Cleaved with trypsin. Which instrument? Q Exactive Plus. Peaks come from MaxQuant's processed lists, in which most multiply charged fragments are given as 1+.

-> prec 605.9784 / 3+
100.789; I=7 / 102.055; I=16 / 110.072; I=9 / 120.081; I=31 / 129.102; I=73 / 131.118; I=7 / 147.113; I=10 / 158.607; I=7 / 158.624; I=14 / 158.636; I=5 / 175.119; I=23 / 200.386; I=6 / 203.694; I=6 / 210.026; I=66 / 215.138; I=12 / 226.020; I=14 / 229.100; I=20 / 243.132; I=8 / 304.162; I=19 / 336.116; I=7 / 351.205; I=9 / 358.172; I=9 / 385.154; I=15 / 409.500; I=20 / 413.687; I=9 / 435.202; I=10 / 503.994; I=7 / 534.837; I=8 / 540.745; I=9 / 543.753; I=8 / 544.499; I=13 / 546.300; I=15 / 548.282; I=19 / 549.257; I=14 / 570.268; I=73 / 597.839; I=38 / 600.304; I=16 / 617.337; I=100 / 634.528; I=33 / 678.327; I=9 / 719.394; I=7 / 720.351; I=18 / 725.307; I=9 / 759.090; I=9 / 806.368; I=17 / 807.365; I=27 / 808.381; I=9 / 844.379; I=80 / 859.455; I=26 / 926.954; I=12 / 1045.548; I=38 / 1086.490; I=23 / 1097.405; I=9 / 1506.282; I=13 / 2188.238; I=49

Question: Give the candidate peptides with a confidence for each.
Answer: SNRDELELELAENRK
How sure: 99%

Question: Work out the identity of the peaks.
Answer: {"147.113": "y1", "546.300": "y4", "617.337": "y5", "859.455": "y7", "358.172": "b6++", "844.379": "b7", "1086.490": "b9", "543.753": "b9++", "600.304": "b10++", "129.102": "y1-H2O", "413.687": "b7-H2O++", "102.055": "imm(E)"}

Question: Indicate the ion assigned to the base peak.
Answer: The signal at m/z 617.337 corresponds to y5, namely the last 5 residues (AENRK), charge 1+.

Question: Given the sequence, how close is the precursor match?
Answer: Expected m/z 605.9780; deviation +0.6 ppm.

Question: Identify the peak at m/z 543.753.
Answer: m/z 543.753 represents b9++, namely the first 9 residues (SNRDELELE), charge 2+.

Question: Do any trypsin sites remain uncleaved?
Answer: The count is 2, after R3 and R14.